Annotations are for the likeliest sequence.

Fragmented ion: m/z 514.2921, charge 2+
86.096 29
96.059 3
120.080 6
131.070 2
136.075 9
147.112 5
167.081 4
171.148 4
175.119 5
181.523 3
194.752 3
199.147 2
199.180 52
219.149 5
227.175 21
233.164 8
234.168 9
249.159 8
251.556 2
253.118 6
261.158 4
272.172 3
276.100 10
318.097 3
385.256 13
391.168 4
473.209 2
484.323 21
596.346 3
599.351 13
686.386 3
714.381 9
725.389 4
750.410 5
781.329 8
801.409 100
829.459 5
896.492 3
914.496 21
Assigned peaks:
- 175.119: y1
- 385.256: y3
- 484.323: y4
- 599.351: y5
- 714.381: y6
- 801.409: y7
- 914.496: y8
- 227.175: b2
- 199.180: a2
- 86.096: immonium L/I
Putative peptide: ILSDDVPIR (0.99)
Modifications: none
Theoretical neutral mass: 1026.5710 Da
Share of listed intensity explained: 68%
Bond coverage: 7 of 8
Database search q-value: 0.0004

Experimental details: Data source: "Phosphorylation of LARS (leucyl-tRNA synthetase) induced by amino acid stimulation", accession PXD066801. organism=Homo sapiens. Sample conditions: strain: HEK293T; material: cells; genotype: overexpression of FLAG-tagged LARS; extract: anti-FLAG affinity purification, in-gel digest of LARS band. Digestion protease: trypsin. What were the spectra measured on? Orbitrap Eclipse.